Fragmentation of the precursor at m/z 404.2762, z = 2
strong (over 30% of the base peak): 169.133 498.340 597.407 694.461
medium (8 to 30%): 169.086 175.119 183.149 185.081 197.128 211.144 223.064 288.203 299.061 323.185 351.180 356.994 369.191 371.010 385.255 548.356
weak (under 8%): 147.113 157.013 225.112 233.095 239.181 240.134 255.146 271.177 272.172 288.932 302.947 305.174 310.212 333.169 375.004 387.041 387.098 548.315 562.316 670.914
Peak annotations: {"694.461": "y6", "498.340": "y4", "597.407": "y5", "169.133": "int PV-CO", "197.128": "int PV", "385.255": "y3", "211.144": "b2", "183.149": "a2", "175.119": "y1", "310.212": "b3", "255.146": "y2-NH3", "272.172": "y2"}
Assignment: LPVLLPR
Confidence: 0.99
Modified residues: none | Elemental formula: C39H70N10O8 | Monoisotopic mass: 806.5378 Da | Error: +0.0 ppm | Matched intensity: 65% | Bonds covered: 6 of 6 | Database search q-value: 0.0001 | Order not shown by the fragments: none

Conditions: Organism: Mus musculus. The sample: material: RNA pull-down eluate from differentiated neuronal cell lysate; extract: desthiobiotinylated RNA affinity purification. Proteolysis was carried out with trypsin. Instrument for these spectra: Q Exactive HF. The software merged each recognised isotope cluster into one peak at charge 1.